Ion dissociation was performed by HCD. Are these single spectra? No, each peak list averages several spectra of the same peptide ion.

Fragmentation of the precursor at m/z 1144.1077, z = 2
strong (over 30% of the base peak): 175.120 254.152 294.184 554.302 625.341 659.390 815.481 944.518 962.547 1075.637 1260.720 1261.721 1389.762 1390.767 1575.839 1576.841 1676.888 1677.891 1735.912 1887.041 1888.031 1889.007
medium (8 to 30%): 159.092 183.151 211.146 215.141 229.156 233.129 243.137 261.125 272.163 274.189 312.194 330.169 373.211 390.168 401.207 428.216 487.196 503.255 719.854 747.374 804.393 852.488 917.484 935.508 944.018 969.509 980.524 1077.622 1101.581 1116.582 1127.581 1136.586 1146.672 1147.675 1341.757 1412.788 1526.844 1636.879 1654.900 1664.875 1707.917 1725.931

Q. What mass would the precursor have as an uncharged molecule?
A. The calculation (m/z − 1.00728) × 2 returns 2286.201 Da.

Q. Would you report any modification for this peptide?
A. None.

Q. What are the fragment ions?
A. y1 +R 175.120, y2 +V 274.189, y6 659.390, y8 +GV 815.481, y9 +F 962.547, y10 +L 1075.637, y11 +A 1146.672, y12 +N 1260.720, y13 +E 1389.762, y14 +W 1575.839, y15 +T 1676.888, y17 +PL 1887.041, y17^2 944.018, b3 +ASI 272.163, b4 +E 401.207, y17-17^2 935.508, b3-18 254.152, a4 373.211, int PLT-18 294.184, int PLT 312.194, int SIE 330.169, int ENAL 428.216, imm. W 159.092, y17^2 M+1 944.518, y11 M+1 1147.675, y12 M+1 1261.721, y13 M+1 1390.767, y14 M+1 1576.841, y15 M+1 1677.891

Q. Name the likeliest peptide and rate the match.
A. ASIEPLTWENALFGVNSAIVR
ID confidence: high

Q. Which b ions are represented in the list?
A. b3 and b4.

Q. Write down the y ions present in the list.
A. y1, y2, y6, y8, y9, y10, y11, y12, y13, y14, y15 and y17.

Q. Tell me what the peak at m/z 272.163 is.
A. m/z 272.163 is b3: the first 3 residues (ASI), charge 1+.